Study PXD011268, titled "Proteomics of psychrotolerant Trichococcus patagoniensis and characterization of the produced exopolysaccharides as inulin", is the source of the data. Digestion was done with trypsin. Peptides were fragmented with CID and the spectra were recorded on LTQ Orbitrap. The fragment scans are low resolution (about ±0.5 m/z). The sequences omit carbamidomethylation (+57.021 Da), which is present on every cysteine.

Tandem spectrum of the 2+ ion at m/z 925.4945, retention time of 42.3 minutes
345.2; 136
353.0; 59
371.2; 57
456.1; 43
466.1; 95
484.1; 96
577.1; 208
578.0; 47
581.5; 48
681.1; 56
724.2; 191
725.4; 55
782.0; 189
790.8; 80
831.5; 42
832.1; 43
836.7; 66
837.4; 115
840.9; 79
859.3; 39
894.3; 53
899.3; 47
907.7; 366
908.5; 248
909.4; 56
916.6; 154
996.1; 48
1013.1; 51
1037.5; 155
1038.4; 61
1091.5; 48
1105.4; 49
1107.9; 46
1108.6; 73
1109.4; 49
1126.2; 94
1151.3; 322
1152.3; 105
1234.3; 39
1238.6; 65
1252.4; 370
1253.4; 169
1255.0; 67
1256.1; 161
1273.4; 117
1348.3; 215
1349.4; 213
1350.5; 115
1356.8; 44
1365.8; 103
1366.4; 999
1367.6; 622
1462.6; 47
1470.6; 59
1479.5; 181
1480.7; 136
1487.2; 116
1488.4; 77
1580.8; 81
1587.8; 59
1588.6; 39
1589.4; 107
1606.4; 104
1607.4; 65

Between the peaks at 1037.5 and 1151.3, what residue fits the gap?
The spacing comes out at 113.8. That corresponds to asparagine (N), residue mass 114.0.

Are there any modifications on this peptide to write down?
No modifications to list.

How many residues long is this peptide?
Residue count: 17.

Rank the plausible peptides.
- LGVTINTNEALFTMTPK - confident, 99%

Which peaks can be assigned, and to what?
y3 at 345.2; b4-H2O at 353.0; b4 at 371.2; a5 at 456.1; b5-H2O at 466.1; b5 at 484.1; y5 at 577.1; y5 iso1 at 578.0; b7-H2O at 681.1; y6 at 724.2; y6 iso1 at 725.4; y14-H2O++ at 782.0; y14++ at 790.8; y7 at 837.4; precursor-H2O++ at 916.6; y9 at 1037.5; y9 iso1 at 1038.4; b11-H2O at 1108.6; b11 at 1126.2; y10 at 1151.3; y10 iso1 at 1152.3; y11-H2O at 1234.3; y11 at 1252.4; y11 iso1 at 1253.4; b12 at 1273.4; y12 at 1366.4; y12 iso1 at 1367.6; y13-NH3 at 1462.6; y13 at 1479.5; b14-NH3 at 1488.4; y14 at 1580.8; b15-H2O at 1588.6; b15 at 1606.4; b15 iso1 at 1607.4

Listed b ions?
b4, b5, b11, b12 and b15.